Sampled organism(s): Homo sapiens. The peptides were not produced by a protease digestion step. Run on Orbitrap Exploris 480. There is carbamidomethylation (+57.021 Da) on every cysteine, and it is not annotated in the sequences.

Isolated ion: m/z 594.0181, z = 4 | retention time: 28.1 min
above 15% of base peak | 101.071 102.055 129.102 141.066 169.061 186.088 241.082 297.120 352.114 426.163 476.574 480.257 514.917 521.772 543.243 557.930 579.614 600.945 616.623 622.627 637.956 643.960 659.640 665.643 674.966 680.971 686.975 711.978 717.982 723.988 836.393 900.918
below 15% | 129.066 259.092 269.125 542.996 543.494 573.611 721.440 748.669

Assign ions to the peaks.
480.257 is y4 | 721.440 is y6 +KL | 521.772 is y9²⁺ +SSM[+15.9949] | 476.574 is y12³⁺ +NRD | 514.917 is y13³⁺ +D | 836.393 is y14²⁺ +E | 557.930 is y14³⁺ | 900.918 is y15²⁺ +E | 600.945 is y15³⁺ | 643.960 is y16³⁺ +E | 686.975 is y17³⁺ +E | 748.669 is y19³⁺ +GQ | 169.061 is b2-H2O | 297.120 is b3-H2O | 426.163 is b4-H2O | 102.055 is a1 | 186.088 is int(GQ) | 241.082 is int(EE-H2O) | 259.092 is int(EE) | 101.071 is immonium Q

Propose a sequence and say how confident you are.
EGQEEEEDNRDSSM[+15.9949]KLSFRA (confidence 0.99)

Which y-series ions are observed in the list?
y4, y6, y9, y12, y13, y14, y15, y16, y17 and y19.

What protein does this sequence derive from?
Chromogranin-A (CHGA, P10645), residues 359 to 378.

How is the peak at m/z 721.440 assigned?
The annotation at m/z 721.440 is y6, which stands for the last 6 residues (KLSFRA), charge 1+.